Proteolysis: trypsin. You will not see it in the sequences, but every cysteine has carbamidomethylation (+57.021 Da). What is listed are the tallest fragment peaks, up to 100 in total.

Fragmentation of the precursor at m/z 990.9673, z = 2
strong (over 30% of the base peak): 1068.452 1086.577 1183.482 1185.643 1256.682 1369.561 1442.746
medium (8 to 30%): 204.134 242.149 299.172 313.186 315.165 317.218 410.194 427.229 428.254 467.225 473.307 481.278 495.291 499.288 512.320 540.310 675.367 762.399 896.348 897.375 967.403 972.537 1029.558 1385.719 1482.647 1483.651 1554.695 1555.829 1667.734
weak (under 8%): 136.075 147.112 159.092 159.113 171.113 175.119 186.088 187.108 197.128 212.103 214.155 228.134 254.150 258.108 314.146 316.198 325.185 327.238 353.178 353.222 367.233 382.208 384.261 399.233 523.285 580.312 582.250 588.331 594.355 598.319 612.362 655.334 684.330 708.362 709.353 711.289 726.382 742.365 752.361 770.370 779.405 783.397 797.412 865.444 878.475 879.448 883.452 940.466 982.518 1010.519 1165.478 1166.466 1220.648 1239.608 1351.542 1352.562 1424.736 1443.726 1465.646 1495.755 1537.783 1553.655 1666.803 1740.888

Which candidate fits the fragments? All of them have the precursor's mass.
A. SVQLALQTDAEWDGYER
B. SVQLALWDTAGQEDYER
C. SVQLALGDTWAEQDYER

B, sequence SVQLALWDTAGQEDYER.

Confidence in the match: 0.99
Annotated peaks: y(1) (175.119), y(3) (467.225), y(4) (582.250), y(5) (711.289), y(8) (967.403), y(9) (1068.452), y(10) (1183.482), y(11) (1369.561), y(12) (1482.647), y(14) (1666.803), b(2) (187.108), b(3) (315.165), b(4) (428.254), b(5) (499.288), b(6) (612.362), y(10)-H2O (1165.478), y(10)-NH3 (1166.466), y(11)-H2O (1351.542), y(11)-NH3 (1352.562), y(12)-NH3 (1465.646), b(5)-H2O (481.278), b(6)-H2O (594.355), a(2) (159.113), internal QLA (313.186), Y immonium (136.075), W immonium (159.092), y(12)+i (1483.651)